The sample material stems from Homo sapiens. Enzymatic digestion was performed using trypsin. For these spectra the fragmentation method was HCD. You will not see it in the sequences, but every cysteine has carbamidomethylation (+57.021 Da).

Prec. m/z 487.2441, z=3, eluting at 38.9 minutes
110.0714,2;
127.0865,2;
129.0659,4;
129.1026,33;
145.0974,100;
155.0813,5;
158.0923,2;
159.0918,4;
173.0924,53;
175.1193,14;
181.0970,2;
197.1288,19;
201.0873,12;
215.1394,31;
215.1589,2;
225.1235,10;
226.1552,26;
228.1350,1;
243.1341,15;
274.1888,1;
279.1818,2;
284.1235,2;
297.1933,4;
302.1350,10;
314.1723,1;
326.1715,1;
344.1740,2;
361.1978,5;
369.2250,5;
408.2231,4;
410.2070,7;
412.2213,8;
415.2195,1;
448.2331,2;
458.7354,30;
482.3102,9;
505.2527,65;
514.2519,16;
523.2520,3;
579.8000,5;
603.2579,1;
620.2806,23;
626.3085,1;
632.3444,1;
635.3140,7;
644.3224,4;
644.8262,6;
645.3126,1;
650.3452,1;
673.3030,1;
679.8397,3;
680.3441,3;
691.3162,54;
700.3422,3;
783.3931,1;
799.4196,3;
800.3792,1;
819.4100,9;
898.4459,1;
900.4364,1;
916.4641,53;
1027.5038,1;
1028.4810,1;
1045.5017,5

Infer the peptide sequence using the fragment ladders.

With a charge of 3+, the precursor at m/z 487.2441 amounts to 1458.710 Da as a neutral molecule.

Beginning at water plus a proton (19.018), read the y ions from the C-terminus:
y1 175.1193: +156.1015 = R
y2 361.1978: +186.0785 = W
y3 448.2331: +87.0353 = S
y4 505.2527: +57.0196 = G
y5 620.2806: +115.0279 = D
y6 691.3162: +71.0356 = A
y7 819.4100: +128.0938 = K
y8 916.4641: +97.0541 = P
y9 1045.5017: +129.0376 = E
What remains between the final y ion and the whole peptide (MH+)? 414.22 = an unresolved gap

b-ion ladder, read starting at the N-terminus, from a single proton (1.007):
b2 173.0924: +172.0851 = a gap that may be A + T (this step gives no order)
b3 302.1350: +129.0426 = E
b4 415.2195: +113.0845 = L/I

That gives [gap 172.0851]ELEPKADGSWR; these steps do not settle the rest. Each L may be isoleucine.

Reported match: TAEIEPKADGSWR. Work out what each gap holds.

172.0851: TA, 172.085 by calculation
Calculated mass 1458.710 Da; observed 1458.710 Da.

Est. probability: 0.99
Matched peaks: 145.0974: a2 | 155.0813: b2-H2O | 158.0923: y1-NH3 | 159.0918: immonium W | 173.0924: b2 | 175.1193: y1 | 201.0873: int. AE | 215.1394: int. EI-CO | 225.1235: int. EI-H2O | 226.1552: int. PK | 243.1341: int. EI | 284.1235: b3-H2O | 297.1933: int. PKA | 302.1350: b3 | 314.1723: int. AEI | 344.1740: y2-NH3 | 361.1978: y2 | 410.2070: y7++ | 412.2213: int. PKAD | 415.2195: b4 | 448.2331: y3 | 458.7354: y8++ | 505.2527: y4 | 514.2519: y9-H2O++ | 523.2520: y9++ | 579.8000: y10++ | 603.2579: y5-NH3 | 620.2806: y5 | 635.3140: y11-H2O++ | 644.3224: y11++ | 644.8262: y11++ isotope | 673.3030: y6-H2O | 679.8397: y12++ | 680.3441: y12++ isotope | 691.3162: y6 | 819.4100: y7 | 898.4459: y8-H2O | 916.4641: y8 | 1027.5038: y9-H2O | 1028.4810: y9-NH3 | 1045.5017: y9